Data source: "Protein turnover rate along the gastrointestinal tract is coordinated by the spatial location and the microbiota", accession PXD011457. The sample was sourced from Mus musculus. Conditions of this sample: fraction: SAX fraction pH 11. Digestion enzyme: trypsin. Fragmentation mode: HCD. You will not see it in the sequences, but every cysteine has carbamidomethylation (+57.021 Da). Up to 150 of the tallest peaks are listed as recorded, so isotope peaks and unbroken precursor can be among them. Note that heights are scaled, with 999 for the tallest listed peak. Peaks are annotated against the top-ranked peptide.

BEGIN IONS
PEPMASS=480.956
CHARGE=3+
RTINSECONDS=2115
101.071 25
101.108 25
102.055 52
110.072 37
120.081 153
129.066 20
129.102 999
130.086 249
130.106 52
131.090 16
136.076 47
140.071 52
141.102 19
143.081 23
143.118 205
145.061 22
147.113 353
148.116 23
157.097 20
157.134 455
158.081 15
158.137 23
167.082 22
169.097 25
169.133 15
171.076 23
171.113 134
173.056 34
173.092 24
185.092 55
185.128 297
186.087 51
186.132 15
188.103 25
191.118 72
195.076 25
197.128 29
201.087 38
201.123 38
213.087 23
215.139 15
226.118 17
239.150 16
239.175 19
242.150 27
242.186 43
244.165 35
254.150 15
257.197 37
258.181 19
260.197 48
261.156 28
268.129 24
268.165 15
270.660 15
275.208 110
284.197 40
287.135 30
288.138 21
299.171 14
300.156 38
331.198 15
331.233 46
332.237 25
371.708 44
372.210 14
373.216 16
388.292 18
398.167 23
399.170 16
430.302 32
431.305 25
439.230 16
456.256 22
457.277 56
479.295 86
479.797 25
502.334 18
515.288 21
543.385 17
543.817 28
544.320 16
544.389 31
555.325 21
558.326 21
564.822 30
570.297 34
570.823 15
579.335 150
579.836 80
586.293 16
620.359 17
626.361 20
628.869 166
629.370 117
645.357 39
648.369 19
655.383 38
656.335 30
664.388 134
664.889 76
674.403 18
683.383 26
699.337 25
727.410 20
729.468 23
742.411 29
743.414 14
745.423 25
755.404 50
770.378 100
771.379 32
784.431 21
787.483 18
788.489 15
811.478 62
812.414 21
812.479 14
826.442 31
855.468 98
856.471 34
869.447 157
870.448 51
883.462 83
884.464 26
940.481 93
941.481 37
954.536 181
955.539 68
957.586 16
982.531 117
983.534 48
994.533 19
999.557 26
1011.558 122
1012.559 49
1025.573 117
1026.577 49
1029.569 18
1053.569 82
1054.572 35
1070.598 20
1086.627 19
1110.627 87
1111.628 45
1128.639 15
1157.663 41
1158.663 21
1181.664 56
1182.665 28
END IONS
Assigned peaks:
147.113  y1 +K
275.208  y2 +K
388.292  y3 +L
502.334  y4 +N
957.586  y8
479.295  y8^2
1086.627  y9 +E
543.817  y9^2
1157.663  y10 +A
579.335  y10^2
628.869  y11^2 +V
664.388  y12^2 +A
185.128  b2 +LA
284.197  b3 +V
1053.569  b10
129.102  y1-H2O
130.086  y1-NH3
257.197  y2-H2O
258.181  y2-NH3
570.823  y10-NH3^2
620.359  y11-NH3^2
655.383  y12-H2O^2
157.134  a2
1025.573  a10
242.150  internal-AVA
300.156  internal-VAE
456.256  internal-AEVR
101.108  imm(K)
102.055  imm(E)
130.106  y1-H2O+i
131.090  y1-NH3+i
148.116  y1+i
158.137  a2+i
186.132  b2+i
479.797  y8^2+i
544.320  y9^2+i
579.836  y10^2+i
629.370  y11^2+i
664.889  y12^2+i
1026.577  a10+i
1054.572  b10+i
1158.663  y10+i
Candidates:
1. LAVAEVRAENLKK [near certain, 99%]
Modified residues: none | Intensity explained: 50% | From protein: Nucleoprotein TPR (Tpr, F6ZDS4) | Protein's organism: Mus musculus | Measured neutral mass: 1439.846 Da